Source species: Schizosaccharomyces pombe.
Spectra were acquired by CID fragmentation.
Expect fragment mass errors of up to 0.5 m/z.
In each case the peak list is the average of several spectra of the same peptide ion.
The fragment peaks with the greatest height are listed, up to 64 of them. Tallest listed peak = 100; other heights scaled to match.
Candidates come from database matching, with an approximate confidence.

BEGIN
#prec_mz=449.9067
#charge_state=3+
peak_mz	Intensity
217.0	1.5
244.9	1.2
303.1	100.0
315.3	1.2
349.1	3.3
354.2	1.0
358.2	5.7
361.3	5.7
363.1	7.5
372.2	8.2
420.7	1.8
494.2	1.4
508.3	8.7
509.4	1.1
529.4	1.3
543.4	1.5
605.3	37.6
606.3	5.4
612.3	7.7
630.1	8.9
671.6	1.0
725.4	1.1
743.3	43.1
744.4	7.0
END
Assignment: KVWESLPFADR
Match probability: 99%
Formula: C63H94N16O17
Matched intensity: 92%
Order not shown by the fragments: K1-S5, A9-R11
Interpreted peaks: y3 (361.3) | y4 (508.3) | y5 (605.3) | y5^2 (303.1) | b5 (630.1) | b6 (743.3) | b6^2 (372.2) | b5-18 (612.3) | b6-18^2 (363.1) | y4 M+1 (509.4) | y5 M+1 (606.3) | b6 M+1 (744.4)